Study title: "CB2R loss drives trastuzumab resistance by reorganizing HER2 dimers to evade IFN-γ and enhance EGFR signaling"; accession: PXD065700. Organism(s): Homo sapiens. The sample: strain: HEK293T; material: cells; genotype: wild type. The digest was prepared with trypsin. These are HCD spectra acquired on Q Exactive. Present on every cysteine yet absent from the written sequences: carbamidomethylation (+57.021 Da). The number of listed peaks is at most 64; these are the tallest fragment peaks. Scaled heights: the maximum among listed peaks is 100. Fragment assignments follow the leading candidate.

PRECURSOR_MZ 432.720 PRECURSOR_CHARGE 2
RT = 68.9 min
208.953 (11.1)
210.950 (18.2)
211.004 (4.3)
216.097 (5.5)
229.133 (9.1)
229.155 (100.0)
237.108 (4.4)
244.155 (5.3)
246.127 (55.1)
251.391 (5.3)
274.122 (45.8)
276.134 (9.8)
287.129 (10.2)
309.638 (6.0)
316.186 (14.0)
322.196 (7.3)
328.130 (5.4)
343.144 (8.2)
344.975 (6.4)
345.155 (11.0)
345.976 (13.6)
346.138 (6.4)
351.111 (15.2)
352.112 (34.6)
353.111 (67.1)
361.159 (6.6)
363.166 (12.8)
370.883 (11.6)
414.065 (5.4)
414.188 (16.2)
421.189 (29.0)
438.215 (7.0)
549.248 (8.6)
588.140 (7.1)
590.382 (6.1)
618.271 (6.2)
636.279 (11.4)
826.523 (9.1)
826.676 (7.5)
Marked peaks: 229.155 (y2 +PL), 316.186 (y3 +S), 274.122 (b2 +CL), 421.189 (b3 +F), 549.248 (b4 +Q), 636.279 (b5 +S), 618.271 (b5-H2O), 246.127 (a2), 216.097 (QS internal), 276.134 (FQ internal), 345.155 (FQS-H2O internal), 363.166 (FQS internal)
Sequence: CLFQSPL (confidence 0.85); or something else (confidence 0.15)
Chemical formula: C39H61N9O11S | Intensity explained: 50% | Backbone bonds with an ion: 4 of 6 | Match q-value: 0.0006 | Precursor neutral mass: 863.425 Da